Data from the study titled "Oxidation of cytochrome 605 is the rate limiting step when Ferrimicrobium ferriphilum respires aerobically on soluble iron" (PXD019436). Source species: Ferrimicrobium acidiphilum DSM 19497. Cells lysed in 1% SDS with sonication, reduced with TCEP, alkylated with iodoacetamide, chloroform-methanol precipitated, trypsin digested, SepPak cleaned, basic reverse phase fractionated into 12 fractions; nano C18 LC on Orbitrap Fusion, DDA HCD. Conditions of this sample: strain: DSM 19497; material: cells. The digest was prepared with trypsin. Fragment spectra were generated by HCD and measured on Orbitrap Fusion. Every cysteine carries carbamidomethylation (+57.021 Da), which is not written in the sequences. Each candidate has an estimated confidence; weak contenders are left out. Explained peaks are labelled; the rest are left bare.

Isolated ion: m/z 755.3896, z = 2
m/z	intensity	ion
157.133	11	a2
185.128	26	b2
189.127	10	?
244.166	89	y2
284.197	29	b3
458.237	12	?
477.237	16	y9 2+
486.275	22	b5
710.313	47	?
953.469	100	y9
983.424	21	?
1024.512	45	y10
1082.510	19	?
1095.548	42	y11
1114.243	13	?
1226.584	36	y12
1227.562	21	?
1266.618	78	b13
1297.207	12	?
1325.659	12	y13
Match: ALVMAAPHTATSDPK - 90%
PTMs: none; Monoisotopic mass: 1508.7657 Da; Mass error: -0.7 ppm; Explained intensity: 77%; Bonds covered: 6 of 14; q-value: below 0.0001; Protein's organism: Ferrimicrobium acidiphilum; Order not fixed by the main ion series: A1-L2, P7-D13, P14-K15